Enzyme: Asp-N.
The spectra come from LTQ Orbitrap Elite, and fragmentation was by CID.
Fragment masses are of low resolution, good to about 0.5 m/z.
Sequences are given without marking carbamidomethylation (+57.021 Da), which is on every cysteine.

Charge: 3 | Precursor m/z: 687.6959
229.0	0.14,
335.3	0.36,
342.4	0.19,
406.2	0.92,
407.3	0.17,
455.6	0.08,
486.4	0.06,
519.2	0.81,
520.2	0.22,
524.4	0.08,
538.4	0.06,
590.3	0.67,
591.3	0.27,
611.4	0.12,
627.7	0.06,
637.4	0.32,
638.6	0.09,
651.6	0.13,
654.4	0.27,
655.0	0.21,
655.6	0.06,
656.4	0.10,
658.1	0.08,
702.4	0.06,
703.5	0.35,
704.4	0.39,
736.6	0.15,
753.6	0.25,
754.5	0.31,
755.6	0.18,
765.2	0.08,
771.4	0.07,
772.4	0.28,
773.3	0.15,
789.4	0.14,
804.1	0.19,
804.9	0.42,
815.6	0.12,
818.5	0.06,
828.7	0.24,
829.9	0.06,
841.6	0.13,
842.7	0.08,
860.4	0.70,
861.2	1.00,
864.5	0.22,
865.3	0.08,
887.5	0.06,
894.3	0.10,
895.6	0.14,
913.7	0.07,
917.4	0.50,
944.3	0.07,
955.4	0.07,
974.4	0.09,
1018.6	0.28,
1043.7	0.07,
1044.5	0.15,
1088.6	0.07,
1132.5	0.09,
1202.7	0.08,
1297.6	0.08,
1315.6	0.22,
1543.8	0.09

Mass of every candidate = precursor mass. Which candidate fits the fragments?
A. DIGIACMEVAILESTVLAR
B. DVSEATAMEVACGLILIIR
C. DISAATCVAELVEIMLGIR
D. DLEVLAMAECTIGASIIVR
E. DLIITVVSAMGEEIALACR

Which one? E, DLIITVVSAMGEEIALACR. Ion types: b and y; matched: 2 for A, 3 for B, 6 for C, 6 for D and 18 for E.

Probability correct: 99%
Peak labels: 335.3 = y2 +CR; 406.2 = y3 +A; 519.2 = y4 +L; 590.3 = y5 +A; 703.5 = y6 +I; 1018.6 = y9 +GEE; 654.4 = y12++ +SAM; 753.6 = y14++ +VV; 804.1 = y15++ +T; 860.4 = y16++ +I; 917.4 = y17++ +I; 229.0 = b2 +DL; 342.4 = b3 +I; 455.6 = b4 +I; 754.5 = b7 +TVV; 841.6 = b8 +S; 1043.7 = b10 +AM; 772.4 = b15++; 828.7 = b16++ +L; 815.6 = y7-NH3; 1132.5 = y10-NH3; 1202.7 = y11-H2O; 538.4 = b5-H2O; 637.4 = b6-H2O; 736.6 = b14++ or b7-H2O; 407.3 = y3 isotope; 520.2 = y4 isotope; 591.3 = y5 isotope; 755.6 = b7 isotope; 842.7 = b8 isotope